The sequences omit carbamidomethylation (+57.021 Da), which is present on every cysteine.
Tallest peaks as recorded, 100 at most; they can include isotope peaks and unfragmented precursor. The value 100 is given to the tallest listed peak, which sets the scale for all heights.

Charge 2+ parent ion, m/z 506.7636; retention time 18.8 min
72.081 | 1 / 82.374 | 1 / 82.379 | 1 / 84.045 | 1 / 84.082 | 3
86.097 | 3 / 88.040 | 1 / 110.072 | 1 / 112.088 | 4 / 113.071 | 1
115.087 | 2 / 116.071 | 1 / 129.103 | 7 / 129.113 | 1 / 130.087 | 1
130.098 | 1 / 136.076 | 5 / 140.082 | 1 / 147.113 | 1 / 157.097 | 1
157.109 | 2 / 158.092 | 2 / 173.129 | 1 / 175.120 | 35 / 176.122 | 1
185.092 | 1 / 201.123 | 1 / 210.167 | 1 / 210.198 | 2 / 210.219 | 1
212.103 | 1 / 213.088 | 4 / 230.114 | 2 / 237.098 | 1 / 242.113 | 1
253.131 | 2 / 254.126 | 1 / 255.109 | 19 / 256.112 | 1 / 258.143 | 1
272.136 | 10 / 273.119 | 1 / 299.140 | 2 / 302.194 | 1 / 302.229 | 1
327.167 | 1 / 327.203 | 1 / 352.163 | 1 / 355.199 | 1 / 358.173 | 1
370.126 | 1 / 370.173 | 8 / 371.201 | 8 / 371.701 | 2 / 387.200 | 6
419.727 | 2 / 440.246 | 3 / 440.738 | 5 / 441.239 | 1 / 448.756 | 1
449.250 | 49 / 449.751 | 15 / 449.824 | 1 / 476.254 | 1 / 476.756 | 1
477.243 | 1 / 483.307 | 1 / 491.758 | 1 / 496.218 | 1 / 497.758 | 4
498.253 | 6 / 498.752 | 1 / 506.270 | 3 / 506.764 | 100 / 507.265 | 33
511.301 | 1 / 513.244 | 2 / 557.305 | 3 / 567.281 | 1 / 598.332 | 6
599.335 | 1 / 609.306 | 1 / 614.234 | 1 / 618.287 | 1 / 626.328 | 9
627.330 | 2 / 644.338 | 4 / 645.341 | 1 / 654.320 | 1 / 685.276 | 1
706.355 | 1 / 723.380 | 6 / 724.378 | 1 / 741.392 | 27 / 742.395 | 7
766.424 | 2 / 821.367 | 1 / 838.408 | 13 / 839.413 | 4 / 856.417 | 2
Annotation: 175.120: y1 +R | 387.200: y3 +PD | 557.305: y5 +GI | 644.338: y6 +S | 741.392: y7 +P | 371.201: y7 2+ | 449.250: y8 2+ +R | 272.136: b2 +DR | 513.244: b5 +PSG | 626.328: b6 +I | 723.380: b7 +P | 838.408: b8 +D | 157.109: y1-H2O | 158.092: y1-NH3 | 273.119: y2-NH3 | 370.173: y3-NH3 | 440.246: y8-H2O 2+ | 440.738: y8-NH3 2+ | 254.126: b2-H2O | 255.109: b2-NH3 | 352.163: b3-NH3 | 496.218: b5-NH3 | 609.306: b6-NH3 | 706.355: b7-NH3 | 88.040: a1 | 598.332: a6 | 497.758: parent-H2O 2+ | 498.253: parent-NH3 2+ | 506.764: parent 2+ | 157.097: internal PS-CO | 185.092: internal PS | 213.088: internal PD | 242.113: internal PSG | 258.143: internal SGI | 355.199: internal PSGI | 567.281: internal PSGIPD | 86.097: immonium L/I | 112.088: immonium R-NH3 | 129.113: immonium R | 176.122: y1 13C | 256.112: b2-NH3 13C | 371.701: y7 2+ 13C | 441.239: y8-NH3 2+ 13C | 449.751: y8 2+ 13C | 498.752: parent-NH3 2+ 13C | 507.265: parent 2+ 13C | 599.335: a6 13C | 627.330: b6 13C | 645.341: y6 13C | 724.378: b7 13C | 742.395: y7 13C | 839.413: b8 13C
Peptide matches: {"DRPSGIPDR": "very high, 99%"}
Modified residues: none
Theoretical neutral mass: 1011.5098 Da
Precursor mass error: +2.9 ppm
Bond coverage: 8 of 8
Observed mass: 1011.513 Da
Specificity: one end was not made by the enzyme
Residues the ladder does not order: none

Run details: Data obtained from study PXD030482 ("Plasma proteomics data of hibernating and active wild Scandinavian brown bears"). Source species: Ursus arctos arctos. Recorded for this sample: material: blood plasma (EDTA); extract: 50K MWCO filter permeate. Proteins were subjected to digestion with trypsin. Fragmentation was carried out by HCD, with Q Exactive HF as the instrument.